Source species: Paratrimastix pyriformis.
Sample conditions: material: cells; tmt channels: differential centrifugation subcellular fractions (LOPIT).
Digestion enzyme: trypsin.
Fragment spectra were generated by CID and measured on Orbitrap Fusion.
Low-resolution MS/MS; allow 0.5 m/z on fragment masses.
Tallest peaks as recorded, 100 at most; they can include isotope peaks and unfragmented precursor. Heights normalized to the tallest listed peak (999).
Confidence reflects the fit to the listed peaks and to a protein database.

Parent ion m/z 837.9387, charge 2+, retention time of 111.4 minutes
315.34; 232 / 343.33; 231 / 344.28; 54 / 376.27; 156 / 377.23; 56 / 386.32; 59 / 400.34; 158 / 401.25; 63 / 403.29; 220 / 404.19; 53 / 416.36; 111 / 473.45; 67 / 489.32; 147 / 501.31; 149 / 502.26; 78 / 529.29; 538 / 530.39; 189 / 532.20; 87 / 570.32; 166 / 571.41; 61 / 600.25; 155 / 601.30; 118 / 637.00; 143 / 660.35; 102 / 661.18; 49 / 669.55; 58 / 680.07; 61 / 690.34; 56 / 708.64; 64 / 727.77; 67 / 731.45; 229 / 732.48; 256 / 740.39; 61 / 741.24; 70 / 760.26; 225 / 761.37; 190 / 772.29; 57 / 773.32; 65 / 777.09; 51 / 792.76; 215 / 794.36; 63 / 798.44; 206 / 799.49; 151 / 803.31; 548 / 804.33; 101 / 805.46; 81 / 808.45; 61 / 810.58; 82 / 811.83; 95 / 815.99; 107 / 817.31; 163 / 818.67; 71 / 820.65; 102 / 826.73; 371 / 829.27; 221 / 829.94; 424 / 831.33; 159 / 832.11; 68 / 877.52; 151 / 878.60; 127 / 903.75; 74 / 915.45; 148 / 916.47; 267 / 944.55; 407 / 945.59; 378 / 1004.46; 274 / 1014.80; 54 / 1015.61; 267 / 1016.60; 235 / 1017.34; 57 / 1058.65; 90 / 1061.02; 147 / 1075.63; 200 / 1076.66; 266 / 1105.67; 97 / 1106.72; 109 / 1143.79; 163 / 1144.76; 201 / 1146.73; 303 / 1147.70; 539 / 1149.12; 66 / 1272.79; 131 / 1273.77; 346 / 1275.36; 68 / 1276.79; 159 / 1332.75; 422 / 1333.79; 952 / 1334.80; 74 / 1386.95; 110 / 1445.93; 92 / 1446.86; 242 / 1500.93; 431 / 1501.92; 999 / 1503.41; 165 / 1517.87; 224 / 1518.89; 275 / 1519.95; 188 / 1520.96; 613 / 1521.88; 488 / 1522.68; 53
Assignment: [+229.1629]-IGEAC[+57.0215]ALAQELDR (99%)
Mods: a TMT 6/10/11-plex tag on the N-terminus and carbamidomethylation on C5; Formula: C67[13C]4H120N19[15N]O24S; Calculated mass: 1673.8610 Da; Share of listed intensity explained: 31%; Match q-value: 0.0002; Protein: Pentatricopeptide repeat domain-containing protein 1 (PAPYR_2893, A0ABQ8UNC0); Measured neutral mass: 1673.863 Da
Fragment assignments: 315.34: a1+ | 343.33: b1+ | 386.32: y3-NH3+ | 400.34: b2+ | 403.29: y3+ | 404.19: y3+ iso1 | 501.31: a3+ | 529.29: b3+ | 530.39: b3+ iso1 | 532.20: y4+ | 600.25: b4+ | 660.35: y5+ | 661.18: y5+ iso1 | 731.45: y6+ | 732.48: a5+ | 760.26: b5+ | 829.27: parent-H2O++ | 831.33: b6+ | 915.45: y8+ | 944.55: b7+ | 1015.61: b8+ | 1058.65: y9-NH3+ | 1075.63: y9+ | 1143.79: b9+ | 1146.73: y10+ | 1272.79: b10+ | 1332.75: y12+ | 1500.93: b12+